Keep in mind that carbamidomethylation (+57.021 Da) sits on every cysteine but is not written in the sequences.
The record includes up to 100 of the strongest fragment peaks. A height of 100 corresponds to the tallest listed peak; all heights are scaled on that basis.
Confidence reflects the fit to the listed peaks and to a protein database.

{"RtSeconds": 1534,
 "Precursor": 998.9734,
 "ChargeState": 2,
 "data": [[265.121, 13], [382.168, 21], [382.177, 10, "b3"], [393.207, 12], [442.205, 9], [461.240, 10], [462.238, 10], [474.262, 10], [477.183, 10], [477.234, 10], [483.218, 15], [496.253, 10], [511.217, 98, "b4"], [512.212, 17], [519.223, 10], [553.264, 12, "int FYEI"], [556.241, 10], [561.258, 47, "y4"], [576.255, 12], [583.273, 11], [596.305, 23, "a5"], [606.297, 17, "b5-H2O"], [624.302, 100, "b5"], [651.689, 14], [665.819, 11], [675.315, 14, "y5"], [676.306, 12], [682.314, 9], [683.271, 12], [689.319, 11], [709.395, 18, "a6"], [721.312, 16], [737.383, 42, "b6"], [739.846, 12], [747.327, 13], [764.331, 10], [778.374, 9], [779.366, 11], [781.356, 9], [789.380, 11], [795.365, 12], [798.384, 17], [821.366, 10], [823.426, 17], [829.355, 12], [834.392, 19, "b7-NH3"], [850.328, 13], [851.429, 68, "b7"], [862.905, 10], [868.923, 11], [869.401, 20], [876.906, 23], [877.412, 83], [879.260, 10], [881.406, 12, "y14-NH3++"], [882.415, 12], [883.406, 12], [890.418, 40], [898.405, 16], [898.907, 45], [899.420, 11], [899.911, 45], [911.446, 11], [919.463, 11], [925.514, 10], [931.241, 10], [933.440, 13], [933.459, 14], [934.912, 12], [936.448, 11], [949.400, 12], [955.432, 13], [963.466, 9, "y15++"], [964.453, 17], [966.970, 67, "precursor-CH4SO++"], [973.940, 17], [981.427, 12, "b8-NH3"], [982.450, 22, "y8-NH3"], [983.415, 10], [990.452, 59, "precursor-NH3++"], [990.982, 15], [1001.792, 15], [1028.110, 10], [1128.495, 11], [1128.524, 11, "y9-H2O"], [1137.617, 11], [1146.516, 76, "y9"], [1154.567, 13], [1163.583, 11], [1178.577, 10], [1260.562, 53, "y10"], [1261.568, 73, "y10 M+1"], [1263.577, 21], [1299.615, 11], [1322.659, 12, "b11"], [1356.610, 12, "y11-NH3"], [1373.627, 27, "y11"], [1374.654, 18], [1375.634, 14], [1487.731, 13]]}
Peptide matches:
* AFYEILNM[+15.9949]PNLNEEQR	0.95
Mods: oxidation on M8
Chemical formula: C87H133N23O29S
Intensity explained: 45%
Source protein: Immunoglobulin G-binding protein A (spa, P38507)
Measured neutral mass: 1995.932 Da
Specificity: one end was not made by the enzyme
Residues the ladder does not order: F2-Y3, M8-L11, E13-R16

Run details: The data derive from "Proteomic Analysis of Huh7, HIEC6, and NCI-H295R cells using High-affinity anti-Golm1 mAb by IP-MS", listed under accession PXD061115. The sample is from Homo sapiens. The sample: strain: NCI-H295R; treatment: anti-Golm1 (GP73) antibody pull-down; extract: immunoprecipitation. Digest: trypsin. Instrument for these spectra: Bruker Daltonics timsTOF series.